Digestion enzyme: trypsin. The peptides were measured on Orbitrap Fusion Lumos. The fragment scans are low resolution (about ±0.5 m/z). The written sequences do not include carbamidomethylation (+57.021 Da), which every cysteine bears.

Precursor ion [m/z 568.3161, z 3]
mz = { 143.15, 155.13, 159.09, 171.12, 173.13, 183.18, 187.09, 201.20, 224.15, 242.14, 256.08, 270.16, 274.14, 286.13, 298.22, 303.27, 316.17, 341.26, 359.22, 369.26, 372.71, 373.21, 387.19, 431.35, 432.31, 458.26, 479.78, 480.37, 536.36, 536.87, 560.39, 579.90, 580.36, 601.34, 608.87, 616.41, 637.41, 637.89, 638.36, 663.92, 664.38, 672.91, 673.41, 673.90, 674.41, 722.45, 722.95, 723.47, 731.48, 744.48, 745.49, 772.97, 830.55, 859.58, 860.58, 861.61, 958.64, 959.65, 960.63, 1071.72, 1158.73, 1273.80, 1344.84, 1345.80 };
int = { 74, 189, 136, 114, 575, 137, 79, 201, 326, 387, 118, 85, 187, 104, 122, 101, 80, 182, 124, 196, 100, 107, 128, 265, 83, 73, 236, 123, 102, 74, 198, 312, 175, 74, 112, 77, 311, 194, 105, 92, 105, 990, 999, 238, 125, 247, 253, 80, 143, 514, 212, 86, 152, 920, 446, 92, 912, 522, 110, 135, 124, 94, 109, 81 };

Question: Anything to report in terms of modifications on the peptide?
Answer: None to report.

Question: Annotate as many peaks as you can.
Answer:
143.15 y2-H2O++
159.09 b2
242.14 b3-H2O
303.27 y2
341.26 b4-H2O
359.22 b4
373.21 b8++
387.19 y10+++
431.35 y3
432.31 y3 iso1
479.78 y8++
536.36 y9++
560.39 y4
579.90 y10++
672.91 y12++
673.41 y5
722.45 y13++
744.48 y6
772.97 y14++
859.58 y7
860.58 y7 iso1
958.64 y8
959.65 y8 iso1
1071.72 y9
1158.73 y10
1273.80 y11
1344.84 y12
1345.80 y12 iso1

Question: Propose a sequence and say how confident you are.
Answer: {"ASTVADSIVDALEKRK": "almost certain"}

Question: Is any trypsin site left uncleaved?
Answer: 2, namely after K14 and R15.

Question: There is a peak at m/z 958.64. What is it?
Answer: What appears at m/z 958.64 is y8, namely the last 8 residues (VDALEKRK), charge 1+.

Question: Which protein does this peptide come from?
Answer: Small ribosomal subunit protein uS3c (rps3, Q08365), residues 612 to 627.

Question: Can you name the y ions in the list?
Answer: y2, y3, y4, y5, y6, y7, y8, y9, y10, y11, y12, y13 and y14.